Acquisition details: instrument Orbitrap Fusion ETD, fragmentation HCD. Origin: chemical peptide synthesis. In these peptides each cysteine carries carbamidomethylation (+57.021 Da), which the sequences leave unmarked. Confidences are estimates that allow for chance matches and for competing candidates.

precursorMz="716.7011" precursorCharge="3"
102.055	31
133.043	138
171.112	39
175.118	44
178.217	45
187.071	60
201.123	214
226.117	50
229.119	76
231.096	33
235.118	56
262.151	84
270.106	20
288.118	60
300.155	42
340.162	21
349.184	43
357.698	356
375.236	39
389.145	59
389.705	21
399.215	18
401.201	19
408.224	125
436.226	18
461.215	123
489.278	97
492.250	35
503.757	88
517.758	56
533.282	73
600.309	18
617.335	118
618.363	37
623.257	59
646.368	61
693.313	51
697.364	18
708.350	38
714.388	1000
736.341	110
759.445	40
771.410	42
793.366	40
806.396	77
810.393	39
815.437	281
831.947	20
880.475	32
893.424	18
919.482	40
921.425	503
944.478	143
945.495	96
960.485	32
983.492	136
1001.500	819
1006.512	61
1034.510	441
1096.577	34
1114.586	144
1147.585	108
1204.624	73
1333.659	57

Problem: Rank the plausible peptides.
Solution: DLCPHLGQILGETPQNLSR, confident, 99%

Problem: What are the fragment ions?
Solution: 102.055 (imm E), 133.043 (imm C(cam)), 171.112 (internal LG), 175.118 (y1), 187.071 (internal GE), 201.123 (a2), 226.117 (internal PQ), 229.119 (b2), 231.096 (internal ET), 235.118 (internal PH), 262.151 (y2), 270.106 (internal GET-H2O), 288.118 (internal GET), 300.155 (internal LGE), 340.162 (internal PQN), 349.184 (y6-NH3++), 357.698 (y6++), 375.236 (y3), 389.145 (b3), 399.215 (y7-H2O++), 401.201 (internal LGET), 408.224 (y7++), 436.226 (internal HLGQ), 461.215 (b8++), 489.278 (y4), 492.250 (y9-H2O++), 517.758 (b9++), 533.282 (internal PHLGQ), 600.309 (y5-NH3), 617.335 (y5), 623.257 (b5), 646.368 (internal PHLGQI), 697.364 (y6-NH3), 708.350 (a6), 714.388 (y6), 736.341 (b6), 793.366 (b7), 815.437 (y7), 831.947 (y15++), 880.475 (y16++), 893.424 (a8), 921.425 (b8), 944.478 (y8), 945.495 (y8 isotope), 960.485 (y17++), 983.492 (y9-H2O), 1001.500 (y9), 1006.512 (a9), 1034.510 (b9), 1096.577 (y10-H2O), 1114.586 (y10), 1147.585 (b10), 1204.624 (b11), 1333.659 (b12)

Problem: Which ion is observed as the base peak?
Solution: The ion at m/z 714.388 is y6, corresponding to the last 6 residues (PQNLSR), charge 1+.

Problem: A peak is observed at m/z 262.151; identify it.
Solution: m/z 262.151 is y2: the last 2 residues (SR), charge 1+.

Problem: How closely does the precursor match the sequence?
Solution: The m/z should be 716.7004 in theory, so the error is +1.0 ppm.

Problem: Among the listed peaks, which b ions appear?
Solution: b2, b3, b5, b6, b7, b8, b9, b10, b11 and b12.